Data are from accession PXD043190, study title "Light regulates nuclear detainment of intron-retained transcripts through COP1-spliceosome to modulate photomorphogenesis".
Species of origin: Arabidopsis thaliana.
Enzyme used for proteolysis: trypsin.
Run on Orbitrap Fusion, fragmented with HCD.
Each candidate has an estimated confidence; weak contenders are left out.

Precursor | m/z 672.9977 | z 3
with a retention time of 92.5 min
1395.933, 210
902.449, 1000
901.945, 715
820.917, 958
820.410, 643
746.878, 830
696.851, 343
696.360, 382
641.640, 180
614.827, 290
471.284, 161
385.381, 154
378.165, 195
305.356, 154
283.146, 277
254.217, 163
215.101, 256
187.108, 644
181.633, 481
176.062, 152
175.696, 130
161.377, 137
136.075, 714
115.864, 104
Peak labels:
y14^2 M+1: 902.45
y13^2 M+1: 820.92
y12^2: 746.88
y14^2: 901.95
Imm-Y: 136.08
a2: 187.11
y13^2: 820.41
y11^2: 696.36
y10^2: 614.83
b2: 215.10
b3: 378.17
Putative peptide: DVYFTYPARPDEQIFR
Conf.: probable
Error: -1.4 ppm
Explained intensity: 71%
Backbone bonds with an ion: 5 of 15
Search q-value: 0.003
Precursor neutral mass: 2015.971 Da